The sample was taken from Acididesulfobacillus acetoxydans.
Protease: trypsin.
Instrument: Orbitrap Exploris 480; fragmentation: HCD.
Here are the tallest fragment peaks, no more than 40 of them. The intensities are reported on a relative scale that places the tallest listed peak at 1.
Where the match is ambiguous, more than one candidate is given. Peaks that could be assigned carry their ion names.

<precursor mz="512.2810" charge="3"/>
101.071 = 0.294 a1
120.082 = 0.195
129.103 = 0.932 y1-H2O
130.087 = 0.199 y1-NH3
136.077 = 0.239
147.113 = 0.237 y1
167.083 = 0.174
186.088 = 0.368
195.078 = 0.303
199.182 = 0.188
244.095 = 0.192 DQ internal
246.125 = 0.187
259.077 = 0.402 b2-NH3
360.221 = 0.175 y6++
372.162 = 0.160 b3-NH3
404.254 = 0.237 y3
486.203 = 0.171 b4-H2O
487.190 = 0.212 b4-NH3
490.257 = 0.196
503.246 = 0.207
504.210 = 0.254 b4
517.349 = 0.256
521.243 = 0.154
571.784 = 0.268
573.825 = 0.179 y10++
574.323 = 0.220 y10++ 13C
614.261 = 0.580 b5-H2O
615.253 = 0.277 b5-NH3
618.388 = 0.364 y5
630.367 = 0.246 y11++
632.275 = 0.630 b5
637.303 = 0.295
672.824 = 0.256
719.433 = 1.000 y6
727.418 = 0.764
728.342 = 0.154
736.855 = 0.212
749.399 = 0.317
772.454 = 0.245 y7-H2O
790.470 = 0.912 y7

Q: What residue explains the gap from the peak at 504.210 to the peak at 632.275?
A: With a residue mass of 128.059, glutamine (Q) matches the gap of 128.065.

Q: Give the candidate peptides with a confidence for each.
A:
* QM[Oxidation]LDQIATTLKEK: 99%

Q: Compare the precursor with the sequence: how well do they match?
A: The expected m/z is 512.2764, making the error +9.1 ppm.

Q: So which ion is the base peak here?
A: The peak at m/z 719.433 is the ion y6, which here means the last 6 residues (TTLKEK), charge 1+.

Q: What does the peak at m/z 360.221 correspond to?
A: Ion y6++ is the peak at m/z 360.221: the last 6 residues (TTLKEK), charge 2+.

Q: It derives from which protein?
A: ABC transporter, solute-binding protein (DEACI_0476, A0A8S0Y4U6), residues 427 to 439.